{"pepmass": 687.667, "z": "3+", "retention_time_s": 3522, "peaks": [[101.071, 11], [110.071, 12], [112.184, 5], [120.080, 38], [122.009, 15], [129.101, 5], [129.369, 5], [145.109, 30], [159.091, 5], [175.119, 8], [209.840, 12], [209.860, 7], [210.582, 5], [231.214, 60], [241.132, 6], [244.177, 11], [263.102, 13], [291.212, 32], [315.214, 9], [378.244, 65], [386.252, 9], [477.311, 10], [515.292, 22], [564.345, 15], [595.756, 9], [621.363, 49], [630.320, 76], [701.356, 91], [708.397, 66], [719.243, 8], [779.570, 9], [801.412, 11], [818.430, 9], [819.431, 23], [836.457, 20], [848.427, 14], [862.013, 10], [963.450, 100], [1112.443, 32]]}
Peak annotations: 291.21: y1 +K[+144.1021], 378.24: y2 +S, 477.31: y3 +V, 564.35: y4 +S, 621.36: y5 +G, 708.40: y6 +S, 836.46: y7 +Q, 244.18: b1 +[+144.1021]-V, 315.21: b2 +A, 386.25: b3 +A, 515.29: b4 +E, 630.32: b5 +D, 701.36: b6 +A, 848.43: b7 +F, 963.45: b8 +D, 1112.44: b9 +C[+45.9877], 819.43: y7-NH3, 263.10: internal FD, 101.07: Imm-Q, 120.08: Imm-F, 145.11: whole tag
Candidates:
- [+144.1021]-VAAEDAFDC[+45.9877]LQSGSVSK[+144.1021] [0.99]
Mods: an iTRAQ 4-plex tag on the N-terminus, methylthio (MMTS) blocking on C9 and an iTRAQ 4-plex tag on K17; Formula: C81[13C]6H141N21[15N]2O30S2; Monoisotopic mass: 2059.9798 Da; Explained intensity: 79%; Cleavages seen: 16 of 16; Precursor neutral mass: 2059.979 Da

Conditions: Organisms in this study: Triticum aestivum and Triticum turgidum subsp. durum. Flour extracted with 50% 1-propanol/Tris/DTT (total extractable protein), acetone precipitation, trypsin digestion, iTRAQ 4-plex labelling, high-pH RP fractionation into 12 fractions, nanoLC on PepMap C18 with Q Exactive HF DDA. Experimental condition: material: wholemeal flour (grain); extract: total extractable protein (50% 1-propanol, Tris-HCl, DTT), tryptic peptides; itraq mix: control cultivar (114, 116) and ATI-silenced line (115, 117). enzyme=trypsin. Instrument | Q Exactive HF.